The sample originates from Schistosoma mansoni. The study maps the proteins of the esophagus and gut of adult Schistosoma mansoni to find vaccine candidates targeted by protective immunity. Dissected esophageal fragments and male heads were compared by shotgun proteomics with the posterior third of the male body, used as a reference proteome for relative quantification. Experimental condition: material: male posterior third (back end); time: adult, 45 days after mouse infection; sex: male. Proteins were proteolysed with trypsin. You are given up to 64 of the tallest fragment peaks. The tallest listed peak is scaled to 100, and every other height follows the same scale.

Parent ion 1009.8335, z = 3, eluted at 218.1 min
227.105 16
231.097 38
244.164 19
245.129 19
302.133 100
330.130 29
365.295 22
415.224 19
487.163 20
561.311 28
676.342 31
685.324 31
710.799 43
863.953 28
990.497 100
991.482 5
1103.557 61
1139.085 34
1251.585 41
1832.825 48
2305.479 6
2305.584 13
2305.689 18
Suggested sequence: TEAIFTDVDTSVGEAQIM[Oxidation]LSNIDSWLR (uncertain, 60%); or something else (uncertain, 40%)
Observed mass: 3026.479 Da
Ions assigned: 231.097 -> b2, 302.133 -> b3, 330.130 -> int(DVD), 415.224 -> b4, 561.311 -> y4, 676.342 -> y5, 990.497 -> y8